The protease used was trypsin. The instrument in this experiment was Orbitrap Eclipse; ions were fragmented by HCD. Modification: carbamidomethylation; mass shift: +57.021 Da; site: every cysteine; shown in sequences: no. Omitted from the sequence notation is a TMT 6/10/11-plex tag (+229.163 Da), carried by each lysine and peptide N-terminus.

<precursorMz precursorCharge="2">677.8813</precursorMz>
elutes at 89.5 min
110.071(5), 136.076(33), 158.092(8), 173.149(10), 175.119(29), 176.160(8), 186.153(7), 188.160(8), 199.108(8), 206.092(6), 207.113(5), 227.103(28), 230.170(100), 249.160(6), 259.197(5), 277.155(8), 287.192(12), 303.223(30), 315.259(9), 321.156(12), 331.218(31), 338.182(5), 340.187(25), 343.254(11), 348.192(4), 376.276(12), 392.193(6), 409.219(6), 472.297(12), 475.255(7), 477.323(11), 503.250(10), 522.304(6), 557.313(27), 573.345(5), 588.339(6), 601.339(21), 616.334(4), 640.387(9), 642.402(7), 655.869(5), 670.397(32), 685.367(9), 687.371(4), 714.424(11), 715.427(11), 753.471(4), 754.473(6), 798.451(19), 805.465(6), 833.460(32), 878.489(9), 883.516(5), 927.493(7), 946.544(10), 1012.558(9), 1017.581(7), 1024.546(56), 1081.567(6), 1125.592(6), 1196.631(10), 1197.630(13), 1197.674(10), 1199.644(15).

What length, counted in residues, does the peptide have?
The peptide is 9 residues long.

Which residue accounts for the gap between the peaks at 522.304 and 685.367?
They sit 163.063 apart, and that matches tyrosine (Y) (residue mass 163.063).

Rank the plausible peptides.
TPEIYLAYR [confident, 99%]

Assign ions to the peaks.
m/z 136.08: imm Y
m/z 158.09: y1-NH3
m/z 175.12: y1
m/z 199.11: internal-PE-CO
m/z 227.10: internal-PE
m/z 230.17: tag ion
m/z 249.16: internal-IY-CO
m/z 277.16: internal-IY
m/z 303.22: a1
m/z 321.16: y2-NH3
m/z 331.22: b1
m/z 338.18: y2
m/z 340.19: internal-PEI
m/z 348.19: internal-YLA
m/z 392.19: y3-NH3
m/z 409.22: y3
m/z 503.25: internal-PEIY
m/z 522.30: y4
m/z 557.31: b3
m/z 616.33: internal-PEIYL
m/z 642.40: a4
m/z 670.40: b4
m/z 685.37: y5
m/z 687.37: internal-PEIYLA
m/z 798.45: y6
m/z 805.47: a5
m/z 833.46: b5
m/z 927.49: y7
m/z 946.54: b6
m/z 1017.58: b7
m/z 1024.55: y8
Further peaks fit a co-eluting peptide: LEELYTK, 2+, precursor 677.40. Ions: y1 376.28, b2 472.30, y2 477.32, b3 601.34, y3 640.39, b4 714.42, y4 753.47